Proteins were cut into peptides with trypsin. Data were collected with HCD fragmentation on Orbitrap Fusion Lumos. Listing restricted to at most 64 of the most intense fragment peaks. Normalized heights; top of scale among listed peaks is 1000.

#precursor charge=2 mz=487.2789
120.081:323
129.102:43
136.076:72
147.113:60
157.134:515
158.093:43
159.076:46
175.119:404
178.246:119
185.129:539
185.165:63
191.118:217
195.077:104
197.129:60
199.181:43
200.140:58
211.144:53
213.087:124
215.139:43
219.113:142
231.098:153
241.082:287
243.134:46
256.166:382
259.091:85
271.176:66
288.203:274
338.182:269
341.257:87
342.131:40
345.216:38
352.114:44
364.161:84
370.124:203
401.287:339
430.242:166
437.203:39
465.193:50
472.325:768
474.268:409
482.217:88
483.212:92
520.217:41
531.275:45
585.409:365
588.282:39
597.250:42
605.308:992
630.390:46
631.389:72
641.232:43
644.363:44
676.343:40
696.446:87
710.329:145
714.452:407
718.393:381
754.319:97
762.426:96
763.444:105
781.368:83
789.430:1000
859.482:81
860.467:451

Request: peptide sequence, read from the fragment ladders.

The neutral mass calculated from the precursor m/z 487.2789 and charge 2+ is 972.543 Da.

Series: y; read from: C-terminus; start: water plus a proton (19.018):
y1 175.119: +156.101 = R
y? 474.268: +299.149 = tentatively L/I + W, order unknown
y? 605.308: +131.040 = M
y? 718.393: +113.085 = L/I
y? 789.430: +71.037 = A
y? 860.467: +71.037 = A
From the final y ion to the whole peptide (MH+): 113.08 = L/I

Beginning at a proton (1.007), read the b ions from the N-terminus:
b2 185.129: +184.122 = tentatively A + L/I, order unknown
b3 256.166: +71.037 = A

Putting the steps together: LAALM<299.149>R. This is not a full sequence. L = Leu or Ile.

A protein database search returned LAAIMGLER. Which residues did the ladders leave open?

GLE accounts for the 299.149 gap (calc. 299.148).
The peptide's calculated mass is 972.543 Da.

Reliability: 95%
Ions assigned: {"y7": 789.430, "y5": 605.308, "b2": 185.129, "a2": 157.134, "y8": 860.467, "y4": 474.268, "y1": 175.119, "b3": 256.166, "y6": 718.393, "int. LE": 243.134, "int. LE-CO": 215.139, "y1-NH3": 158.093, "y5-NH3": 588.282}